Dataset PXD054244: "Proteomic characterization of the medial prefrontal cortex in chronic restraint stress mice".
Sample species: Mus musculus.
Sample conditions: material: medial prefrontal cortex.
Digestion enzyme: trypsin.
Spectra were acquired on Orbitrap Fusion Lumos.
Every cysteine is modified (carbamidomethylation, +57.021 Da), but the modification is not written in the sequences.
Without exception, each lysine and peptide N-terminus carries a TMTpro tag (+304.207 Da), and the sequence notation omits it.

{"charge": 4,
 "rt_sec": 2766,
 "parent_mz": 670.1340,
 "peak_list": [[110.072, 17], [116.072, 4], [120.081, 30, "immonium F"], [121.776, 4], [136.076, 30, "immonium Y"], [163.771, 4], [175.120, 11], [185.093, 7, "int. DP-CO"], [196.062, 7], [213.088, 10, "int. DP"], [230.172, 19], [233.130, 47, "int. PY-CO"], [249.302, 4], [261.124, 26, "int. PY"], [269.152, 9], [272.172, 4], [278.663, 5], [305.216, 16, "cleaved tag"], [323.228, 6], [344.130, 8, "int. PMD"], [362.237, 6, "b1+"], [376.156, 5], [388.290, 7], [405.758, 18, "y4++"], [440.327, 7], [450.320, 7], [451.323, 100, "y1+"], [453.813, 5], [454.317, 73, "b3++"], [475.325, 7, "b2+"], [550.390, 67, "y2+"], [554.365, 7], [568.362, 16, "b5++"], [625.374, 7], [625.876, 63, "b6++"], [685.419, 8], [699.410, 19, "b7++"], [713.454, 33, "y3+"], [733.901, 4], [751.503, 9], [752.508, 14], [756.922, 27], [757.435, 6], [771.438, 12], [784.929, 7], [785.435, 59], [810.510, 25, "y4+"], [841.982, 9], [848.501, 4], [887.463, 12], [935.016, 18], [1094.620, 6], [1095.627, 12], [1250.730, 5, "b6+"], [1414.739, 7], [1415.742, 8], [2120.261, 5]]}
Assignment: GLKPMDFNGLADPYVK
Confidence: 90%
Other candidates: none in contention
Elemental formula: C105[13C]21H200N22[15N]6O32S
Precursor error: -2.3 ppm
Matched intensity: 62%
Backbone bonds with an ion: 10 of 15
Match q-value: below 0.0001
Organism: Mus musculus
Measured neutral mass: 2676.507 Da